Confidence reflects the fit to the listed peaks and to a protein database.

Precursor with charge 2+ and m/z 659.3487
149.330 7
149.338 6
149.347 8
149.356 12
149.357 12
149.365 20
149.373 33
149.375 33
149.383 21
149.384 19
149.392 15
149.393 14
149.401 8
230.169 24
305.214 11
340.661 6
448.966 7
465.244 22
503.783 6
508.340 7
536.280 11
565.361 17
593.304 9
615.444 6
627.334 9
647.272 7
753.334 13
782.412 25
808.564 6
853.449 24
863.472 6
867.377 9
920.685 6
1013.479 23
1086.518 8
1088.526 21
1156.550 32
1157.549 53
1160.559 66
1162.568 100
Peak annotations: 508.340 -> y2 | 565.361 -> y3 | 782.412 -> y5 | 853.449 -> y6 | 465.244 -> b1 | 536.280 -> b2 | 593.304 -> b3 | 753.334 -> b4 | 867.377 -> b6 | 305.214 -> cleaved tag
Peptide: [TMTpro]-C[Carbamidomethyl]AGC[Carbamidomethyl]GGK[TMTpro]
Posterior probability: 99%
Bond coverage: 6 of 6
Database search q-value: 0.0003

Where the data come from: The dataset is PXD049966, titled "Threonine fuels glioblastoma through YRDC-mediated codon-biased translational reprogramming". The sample was taken from Homo sapiens. The study asks how threonine and the tRNA t6A-modifying enzyme YRDC support elevated translation in glioblastoma stem cells. Proteomes of patient-derived glioblastoma stem cells grown in control or threonine-altered medium were compared using multiplexed TMTpro labelling. The peptides come from proteins digested with trypsin. Instrument: Orbitrap Fusion Lumos; fragmentation: HCD.